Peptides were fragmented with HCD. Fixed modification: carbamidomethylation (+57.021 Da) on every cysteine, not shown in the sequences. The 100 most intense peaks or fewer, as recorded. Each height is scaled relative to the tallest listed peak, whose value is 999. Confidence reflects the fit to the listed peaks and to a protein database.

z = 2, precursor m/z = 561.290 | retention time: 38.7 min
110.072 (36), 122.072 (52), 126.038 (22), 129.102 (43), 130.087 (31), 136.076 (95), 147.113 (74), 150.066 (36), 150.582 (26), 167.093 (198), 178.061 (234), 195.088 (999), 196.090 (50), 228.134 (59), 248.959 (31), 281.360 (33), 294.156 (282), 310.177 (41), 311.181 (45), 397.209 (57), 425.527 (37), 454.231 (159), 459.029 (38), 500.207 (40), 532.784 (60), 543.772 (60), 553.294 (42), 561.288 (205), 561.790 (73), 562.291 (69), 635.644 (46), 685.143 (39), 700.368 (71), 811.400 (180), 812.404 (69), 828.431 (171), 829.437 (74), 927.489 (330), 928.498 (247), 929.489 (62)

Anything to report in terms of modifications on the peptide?
No, none to report.

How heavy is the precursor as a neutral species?
M = (m/z − 1.00728) × 2 = 1120.565 Da.

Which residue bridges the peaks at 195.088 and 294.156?
Spacing 99.068 -> valine (V), residue mass 99.068.

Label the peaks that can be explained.
immonium H (110.072), y1-H2O (129.102), y1-NH3 (130.087), immonium Y (136.076), y1 (147.113), a2 (167.093), b2 (195.088), b2 13C (196.090), internal VQ (228.134), b3 (294.156), y2 (310.177), y3 (397.209), y4 (454.231), y9(2+) (532.784), y5 (553.294), prec(2+) (561.288), prec(2+) 13C (561.790), prec(2+) 13C2 (562.291), y6 (700.368), y7-NH3 (811.400), y7-NH3 13C (812.404), y7 (828.431), y7 13C (829.437), y8 (927.489), y8 13C (928.498)

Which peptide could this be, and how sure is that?
GHVQFVGSYK
Match probability: 99%

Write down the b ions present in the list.
b2 and b3.

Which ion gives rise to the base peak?
The signal at m/z 195.088 corresponds to b2, namely the first 2 residues (GH), charge 1+.

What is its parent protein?
EGF-like repeat and discoidin I-like domain-containing protein 3 (EDIL3, O43854), residues 400 to 409.